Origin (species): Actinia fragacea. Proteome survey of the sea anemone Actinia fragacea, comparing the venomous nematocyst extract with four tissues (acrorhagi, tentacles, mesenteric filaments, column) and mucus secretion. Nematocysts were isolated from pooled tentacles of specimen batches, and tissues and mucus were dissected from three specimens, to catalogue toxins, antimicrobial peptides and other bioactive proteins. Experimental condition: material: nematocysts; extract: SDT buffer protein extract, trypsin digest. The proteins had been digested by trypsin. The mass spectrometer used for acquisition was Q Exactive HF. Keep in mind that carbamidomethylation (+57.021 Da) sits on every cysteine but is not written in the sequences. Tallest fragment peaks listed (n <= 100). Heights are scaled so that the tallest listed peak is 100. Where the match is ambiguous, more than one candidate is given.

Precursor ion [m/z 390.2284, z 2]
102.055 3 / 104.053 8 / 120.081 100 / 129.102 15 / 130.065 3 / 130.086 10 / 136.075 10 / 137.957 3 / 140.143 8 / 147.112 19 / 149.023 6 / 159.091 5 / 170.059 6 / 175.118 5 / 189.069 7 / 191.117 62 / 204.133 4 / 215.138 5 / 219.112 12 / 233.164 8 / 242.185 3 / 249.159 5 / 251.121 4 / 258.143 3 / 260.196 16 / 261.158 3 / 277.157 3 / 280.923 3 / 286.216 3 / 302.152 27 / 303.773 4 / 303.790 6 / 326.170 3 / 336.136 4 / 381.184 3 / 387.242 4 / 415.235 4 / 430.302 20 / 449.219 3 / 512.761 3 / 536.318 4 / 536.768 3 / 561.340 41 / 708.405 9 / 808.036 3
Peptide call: AFMGLLK (prob. 0.98)
Modified residues: none
Elemental formula: C37H62N8O8S
Monoisotopic mass: 778.4411 Da
Matched intensity: 74%
Cleavages seen: 5 of 6
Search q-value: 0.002
Protein match: 60S ribosomal protein L3-like (LOC116289539, A0A6P8HIE7)
Residues: 388-394
Observed mass: 778.442 Da
Stretches of unproven order: G4-L5
Fragment annotation:
147.112 y1
260.196 y2
430.302 y4
561.340 y5
708.405 y6
219.112 b2
129.102 y1-18
130.086 y1-17
242.185 y2-18
191.117 a2
189.069 int(MG)
302.152 int(MGL)
336.136 int(FMG)
415.235 int(MGLL)
449.219 int(FMGL)
104.053 imm(M)
120.081 imm(F)